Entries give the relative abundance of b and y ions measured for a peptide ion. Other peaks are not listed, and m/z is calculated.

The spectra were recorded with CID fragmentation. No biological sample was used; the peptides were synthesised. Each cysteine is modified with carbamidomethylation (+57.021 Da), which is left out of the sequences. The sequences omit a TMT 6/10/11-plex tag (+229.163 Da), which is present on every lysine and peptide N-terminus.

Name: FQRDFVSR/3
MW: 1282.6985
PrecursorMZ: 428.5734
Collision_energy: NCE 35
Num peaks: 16
131.579 3 y2²⁺
175.119 17 y1
262.151 23 y2
331.203 28 b3²⁺
361.219 32 y3
377.239 21 b1
388.716 100 b4²⁺
454.241 3 y7²⁺
462.250 24 b5²⁺
505.297 21 b2
508.288 57 y4
511.785 25 b6²⁺
555.301 39 b7²⁺
623.315 26 y5
907.474 2 y7
923.494 1 b5

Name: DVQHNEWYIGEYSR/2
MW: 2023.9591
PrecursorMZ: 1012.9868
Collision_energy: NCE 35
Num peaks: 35
345.197 53 b1
425.214 27 y3
444.266 34 b2
537.256 1 y8²⁺
554.257 7 y4
569.778 14 b7²⁺
572.324 70 b3
611.278 49 y5
651.309 19 b8²⁺
707.851 10 b9²⁺
709.383 39 b4
724.362 36 y6
727.328 12 y11²⁺
736.362 9 b10²⁺
791.358 2 y12²⁺
800.883 7 b11²⁺
823.426 46 b5
840.892 7 y13²⁺
882.415 5 b12²⁺
887.426 57 y7
925.931 10 b13²⁺
952.469 77 b6
1073.505 100 y8
1138.548 39 b7
1202.548 38 y9
1301.611 46 b8
1316.591 79 y10
1414.695 38 b9
1453.650 83 y11
1471.717 7 b10
1581.708 28 y12
1600.759 20 b11
1680.776 39 y13
1763.823 3 b12
1850.855 8 b13

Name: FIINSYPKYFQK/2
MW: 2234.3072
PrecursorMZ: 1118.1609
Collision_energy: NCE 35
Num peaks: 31
376.276 9 y1
377.239 18 b1
490.323 27 b2
504.334 4 y2
603.407 40 b3
634.892 10 y6²⁺
651.403 13 y3
711.431 4 b8²⁺
716.424 7 y7²⁺
717.450 19 b4
759.940 8 y8²⁺
792.963 1 b9²⁺
804.482 23 b5
814.466 17 y4
816.961 9 y9²⁺
866.497 5 b10²⁺
873.503 6 y10²⁺
930.527 25 b11²⁺
967.545 29 b6
1064.598 4 b7
1171.724 5 y5
1268.777 100 y6
1421.856 8 b8
1431.840 24 y7
1518.872 22 y8
1584.919 8 b9
1632.915 30 y9
1731.987 5 b10
1745.999 19 y10
1859.083 7 y11
1860.046 5 b11

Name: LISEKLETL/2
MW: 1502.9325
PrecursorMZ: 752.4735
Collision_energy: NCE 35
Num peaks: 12
343.254 19 b1
456.338 12 b2
515.339 7 b5²⁺
524.808 1 y7²⁺
543.370 5 b3
571.881 27 b6²⁺
636.402 100 b7²⁺
672.413 8 b4
832.534 7 y5
961.577 2 y6
1048.609 10 y7
1161.693 7 y8